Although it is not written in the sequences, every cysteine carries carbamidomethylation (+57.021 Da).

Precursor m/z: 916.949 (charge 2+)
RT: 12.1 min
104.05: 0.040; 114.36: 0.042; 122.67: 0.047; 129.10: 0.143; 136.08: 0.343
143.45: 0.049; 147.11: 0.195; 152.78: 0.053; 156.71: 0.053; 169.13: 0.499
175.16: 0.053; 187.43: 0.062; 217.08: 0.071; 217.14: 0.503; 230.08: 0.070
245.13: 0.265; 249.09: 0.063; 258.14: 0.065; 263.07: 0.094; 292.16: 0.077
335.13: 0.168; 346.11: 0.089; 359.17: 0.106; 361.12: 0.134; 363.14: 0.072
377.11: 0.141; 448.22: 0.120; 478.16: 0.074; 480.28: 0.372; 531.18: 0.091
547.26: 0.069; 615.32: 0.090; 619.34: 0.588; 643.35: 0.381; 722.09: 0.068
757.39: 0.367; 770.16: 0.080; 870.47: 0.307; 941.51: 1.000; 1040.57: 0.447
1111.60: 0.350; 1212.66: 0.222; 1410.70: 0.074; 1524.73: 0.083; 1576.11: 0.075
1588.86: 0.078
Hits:
1. LMNDM(ox)TAVALNYGIYK (0.99)
Elemental formula: C81H129N19O25S2; Monoisotopic mass: 1831.8848 Da; Share of listed intensity explained: 65%; Bond coverage: 10 of 15; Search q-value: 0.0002; Observed mass: 1831.883 Da; Residues whose order the peaks leave open: L1-M2, D4-M5, T6-A7, G13-Y15
Peak assignments:
* 147.11 = y1
* 480.28 = y4
* 643.35 = y5
* 757.39 = y6
* 870.47 = y7
* 941.51 = y8
* 1040.57 = y9
* 1212.66 = y11
* 245.13 = b2
* 359.17 = b3
* 129.10 = y1-18
* 292.16 = y2-18
* 217.14 = a2
* 230.08 = internal-ND
* 249.09 = internal-M(ox)T
* 263.07 = internal-DM(ox)
* 335.13 = internal-NYG
* 361.12 = internal-MND
* 377.11 = internal-NDM(ox)
* 478.16 = internal-NDM(ox)T
* 104.05 = imm. M
* 136.08 = imm. Y

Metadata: The protease here was trypsin. Tandem mass spectra were obtained on Orbitrap Fusion Lumos.